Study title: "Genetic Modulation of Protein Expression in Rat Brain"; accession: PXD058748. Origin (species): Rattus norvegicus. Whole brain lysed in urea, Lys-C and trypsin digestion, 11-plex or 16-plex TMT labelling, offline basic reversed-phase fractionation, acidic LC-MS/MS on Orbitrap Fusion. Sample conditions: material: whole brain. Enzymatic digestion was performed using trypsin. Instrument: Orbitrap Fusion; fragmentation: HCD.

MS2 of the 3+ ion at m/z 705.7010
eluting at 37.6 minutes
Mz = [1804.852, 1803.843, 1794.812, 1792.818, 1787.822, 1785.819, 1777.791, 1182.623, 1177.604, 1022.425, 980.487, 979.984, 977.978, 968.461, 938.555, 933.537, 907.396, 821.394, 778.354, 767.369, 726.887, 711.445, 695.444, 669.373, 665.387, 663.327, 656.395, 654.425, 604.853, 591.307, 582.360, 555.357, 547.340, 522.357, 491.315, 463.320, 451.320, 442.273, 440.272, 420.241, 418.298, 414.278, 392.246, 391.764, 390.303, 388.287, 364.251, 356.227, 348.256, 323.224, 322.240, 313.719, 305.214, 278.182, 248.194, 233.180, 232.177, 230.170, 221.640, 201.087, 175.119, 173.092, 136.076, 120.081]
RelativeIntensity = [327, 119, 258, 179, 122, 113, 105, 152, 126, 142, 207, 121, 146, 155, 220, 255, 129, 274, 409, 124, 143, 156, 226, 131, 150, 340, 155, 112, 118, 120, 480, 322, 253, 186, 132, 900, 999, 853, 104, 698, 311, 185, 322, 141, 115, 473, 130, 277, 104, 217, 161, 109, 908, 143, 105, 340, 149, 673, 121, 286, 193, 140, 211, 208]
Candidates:
1) (+304.21)-DQDDEDRELIMK(+304.21), probability 99%
Modifications: a TMTpro tag on the N-terminus and a TMTpro tag on K12 | Chemical formula: C76[13C]14H149N19[15N]4O32S | Theoretical neutral mass: 2114.0811 Da | Precursor error: +0.0 ppm | Share of listed intensity explained: 33% | Cleavages seen: 8 of 11 | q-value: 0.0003 | Order not fixed by the main ion series: Q2-D3, R7-L9
Identified fragments:
305.214 intact tag
392.246 a1
420.241 b1
451.320 y1
547.340 y6++
582.360 y2
604.853 y7++
663.327 b3
669.373 y8++
695.444 y3
726.887 y9++
767.369 b10++
778.354 b4
907.396 b5
1022.425 b6